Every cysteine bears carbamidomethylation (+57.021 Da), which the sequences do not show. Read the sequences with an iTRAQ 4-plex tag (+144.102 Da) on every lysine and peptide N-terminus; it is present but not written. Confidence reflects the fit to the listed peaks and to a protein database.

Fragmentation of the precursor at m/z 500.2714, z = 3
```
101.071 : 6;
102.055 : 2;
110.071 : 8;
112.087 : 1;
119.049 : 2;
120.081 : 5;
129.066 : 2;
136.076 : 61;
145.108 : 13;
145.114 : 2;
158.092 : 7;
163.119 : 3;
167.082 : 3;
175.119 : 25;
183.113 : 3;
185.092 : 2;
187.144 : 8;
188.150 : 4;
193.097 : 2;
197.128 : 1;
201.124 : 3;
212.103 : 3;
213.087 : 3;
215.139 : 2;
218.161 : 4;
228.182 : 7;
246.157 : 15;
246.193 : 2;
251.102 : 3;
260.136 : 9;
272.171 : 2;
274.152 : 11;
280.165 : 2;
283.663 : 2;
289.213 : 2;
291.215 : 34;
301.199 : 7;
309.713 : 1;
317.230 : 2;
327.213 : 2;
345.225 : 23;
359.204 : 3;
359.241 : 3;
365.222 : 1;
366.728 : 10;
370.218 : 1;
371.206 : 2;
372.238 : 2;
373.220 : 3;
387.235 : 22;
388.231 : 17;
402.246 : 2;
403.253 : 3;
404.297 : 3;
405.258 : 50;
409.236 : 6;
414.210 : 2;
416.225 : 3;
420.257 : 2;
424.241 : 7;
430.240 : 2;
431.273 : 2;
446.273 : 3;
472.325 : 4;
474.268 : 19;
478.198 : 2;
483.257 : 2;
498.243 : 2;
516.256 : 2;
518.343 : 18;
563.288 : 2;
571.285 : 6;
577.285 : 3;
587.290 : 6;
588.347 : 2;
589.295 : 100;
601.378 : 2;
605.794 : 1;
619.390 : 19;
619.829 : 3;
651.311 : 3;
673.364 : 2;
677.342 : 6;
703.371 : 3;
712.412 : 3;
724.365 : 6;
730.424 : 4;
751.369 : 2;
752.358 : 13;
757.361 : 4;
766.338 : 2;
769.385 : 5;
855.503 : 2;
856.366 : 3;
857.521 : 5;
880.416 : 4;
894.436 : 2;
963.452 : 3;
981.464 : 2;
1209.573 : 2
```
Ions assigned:
b4	589.295
imm(Y)	136.076
y2	405.258
y1	291.215
b2	345.225
y4	619.390
b3	474.268
y3	518.343
y2-NH3	388.231
b1	246.157
cleaved tag	145.108
b5	752.358
int(TL-CO)	187.144
a5	724.365
imm(Q)	101.071
b4-H2O	571.285
a1	218.161
b6	880.416
y5-NH3	730.424
b7-H2O	963.452
a3	446.273
a2	317.230
y4-H2O	601.378
imm(E)	102.055
int(TL)	215.139
b2-H2O	327.213
b7	981.464
int(TL-H2O)	197.128
y5-H2O++	365.222
Suggested sequence: TVEDYQTLNK
Certainty: almost certain
Also possible: none found
Calculated monoisotopic mass: 1497.7919 Da | Precursor mass error: +0.3 ppm | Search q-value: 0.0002 | Taxon: Mus musculus | Observed mass: 1497.792 Da

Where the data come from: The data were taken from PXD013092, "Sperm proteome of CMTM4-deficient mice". Sampled organism(s): Mus musculus. Experimental condition: material: sperm; itraq mix: Cmtm4 knockout and wild type. The enzyme used for digestion was trypsin. The experiment used Q Exactive as its mass spectrometer.